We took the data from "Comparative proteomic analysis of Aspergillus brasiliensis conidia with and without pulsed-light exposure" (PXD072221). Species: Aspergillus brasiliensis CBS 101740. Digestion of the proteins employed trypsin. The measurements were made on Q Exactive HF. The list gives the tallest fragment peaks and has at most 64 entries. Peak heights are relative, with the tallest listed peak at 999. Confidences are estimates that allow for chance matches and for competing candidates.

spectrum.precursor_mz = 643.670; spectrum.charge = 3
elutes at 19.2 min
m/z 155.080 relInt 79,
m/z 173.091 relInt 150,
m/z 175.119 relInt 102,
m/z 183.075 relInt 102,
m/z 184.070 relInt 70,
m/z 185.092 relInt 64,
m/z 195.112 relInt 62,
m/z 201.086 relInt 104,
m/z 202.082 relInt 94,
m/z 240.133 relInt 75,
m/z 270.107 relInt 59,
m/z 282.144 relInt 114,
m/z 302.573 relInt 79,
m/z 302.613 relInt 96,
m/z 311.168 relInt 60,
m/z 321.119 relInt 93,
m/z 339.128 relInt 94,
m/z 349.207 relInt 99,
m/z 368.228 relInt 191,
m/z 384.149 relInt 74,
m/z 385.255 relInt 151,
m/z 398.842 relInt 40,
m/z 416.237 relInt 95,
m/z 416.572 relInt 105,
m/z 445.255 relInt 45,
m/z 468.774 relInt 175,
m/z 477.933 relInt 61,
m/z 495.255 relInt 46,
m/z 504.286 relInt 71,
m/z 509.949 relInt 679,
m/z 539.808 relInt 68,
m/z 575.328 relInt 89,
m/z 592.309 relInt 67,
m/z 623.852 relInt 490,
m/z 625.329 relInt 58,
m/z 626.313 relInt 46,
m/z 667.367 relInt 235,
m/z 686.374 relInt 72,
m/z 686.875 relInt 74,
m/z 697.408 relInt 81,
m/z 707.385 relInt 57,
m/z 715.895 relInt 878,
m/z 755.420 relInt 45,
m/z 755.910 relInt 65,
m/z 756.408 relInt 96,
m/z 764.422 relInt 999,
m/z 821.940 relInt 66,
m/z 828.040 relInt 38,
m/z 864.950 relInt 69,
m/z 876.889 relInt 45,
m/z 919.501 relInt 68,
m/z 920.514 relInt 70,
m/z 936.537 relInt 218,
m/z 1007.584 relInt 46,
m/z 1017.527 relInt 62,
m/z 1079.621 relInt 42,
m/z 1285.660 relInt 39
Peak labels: 175.119 (y1 +R), 697.408 (y6), 349.207 (y6^2), 936.537 (y9 +PAA), 468.774 (y9^2), 1007.584 (y10 +A), 504.286 (y10^2), 539.808 (y11^2 +A), 575.328 (y12^2 +A), 623.852 (y13^2 +P), 667.367 (y14^2 +S), 715.895 (y15^2 +P), 764.422 (y16^2 +P), 864.950 (y18^2 +SN), 201.086 (b2 +EA), 919.501 (y9-17), 707.385 (y15-17^2), 755.420 (y16-18^2), 755.910 (y16-17^2), 183.075 (b2-18), 270.107 (b3-18), 384.149 (b4-18), 173.091 (a2), 184.070 (int. SN-18), 185.092 (int. PS), 195.112 (int. PP), 202.082 (int. SN), 240.133 (int. PAA), 282.144 (int. PPS), 311.168 (int. PAAA), 495.255 (int. PSPAAA), 756.408 (y16-17^2 iso1)
Rank 1: EASNPPSPAAAPAAPATRPR, 99%
Modified residues: none
Formula: C82H133N27O27
Matched intensity: 67%
Cleavages seen: 11 of 19
Source protein: RRM domain-containing protein (ASPBRDRAFT_59357, A0A1L9U5H6)
Residues: 297-316
Species: Aspergillus brasiliensis
Measured neutral mass: 1927.988 Da
Stretches of unproven order: E1-A2, S3-N4, P12-A14, P15-P19